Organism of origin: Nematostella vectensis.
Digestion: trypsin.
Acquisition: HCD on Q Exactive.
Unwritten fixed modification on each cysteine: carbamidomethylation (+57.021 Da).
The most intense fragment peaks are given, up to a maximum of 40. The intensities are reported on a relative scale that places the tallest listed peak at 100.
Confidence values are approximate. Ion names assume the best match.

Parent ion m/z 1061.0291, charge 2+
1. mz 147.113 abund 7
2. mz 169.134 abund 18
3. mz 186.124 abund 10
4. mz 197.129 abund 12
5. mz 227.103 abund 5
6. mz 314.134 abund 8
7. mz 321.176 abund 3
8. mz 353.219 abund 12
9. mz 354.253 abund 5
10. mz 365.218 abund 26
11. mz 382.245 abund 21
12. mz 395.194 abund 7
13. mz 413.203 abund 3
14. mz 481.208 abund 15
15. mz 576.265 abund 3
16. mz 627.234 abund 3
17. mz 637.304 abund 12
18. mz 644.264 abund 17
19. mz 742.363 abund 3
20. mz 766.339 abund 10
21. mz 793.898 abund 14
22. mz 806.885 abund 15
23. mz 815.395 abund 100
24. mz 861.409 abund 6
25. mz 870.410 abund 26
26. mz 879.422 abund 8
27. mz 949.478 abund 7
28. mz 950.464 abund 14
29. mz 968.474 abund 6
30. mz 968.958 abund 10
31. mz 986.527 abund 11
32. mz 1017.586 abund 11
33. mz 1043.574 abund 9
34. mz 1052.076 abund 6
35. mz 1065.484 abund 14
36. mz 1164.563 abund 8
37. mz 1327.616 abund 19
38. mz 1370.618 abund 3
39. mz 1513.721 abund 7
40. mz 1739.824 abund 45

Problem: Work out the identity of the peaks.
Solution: 147.113 -> y1 +K | 321.176 -> y3 +SS | 481.208 -> y4 +C | 637.304 -> y6 +GV | 766.339 -> y7 +E | 879.422 -> y8 +I | 950.464 -> y9 +A | 1065.484 -> y10 +D | 1164.563 -> y11 +V | 1327.616 -> y12 +Y | 1513.721 -> y14 +SV | 1739.824 -> y16 +PE | 870.410 -> y16++ | 968.474 -> y18++ +PV | 186.124 -> b2 +GK | 382.245 -> b4 +PV | 861.409 -> y8-H2O | 365.218 -> b4-NH3 | 354.253 -> a4 | 169.134 -> internal PV-CO | 197.129 -> internal PV | 227.103 -> internal PE | 314.134 -> internal PES | 413.203 -> internal VPES | 576.265 -> internal PESVY

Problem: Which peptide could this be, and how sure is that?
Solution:
* GKPVPESVYVDAIEGVCSSK (99%)

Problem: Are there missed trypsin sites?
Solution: None were missed.

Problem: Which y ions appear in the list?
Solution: y1, y3, y4, y6, y7, y8, y9, y10, y11, y12, y14, y16 and y18.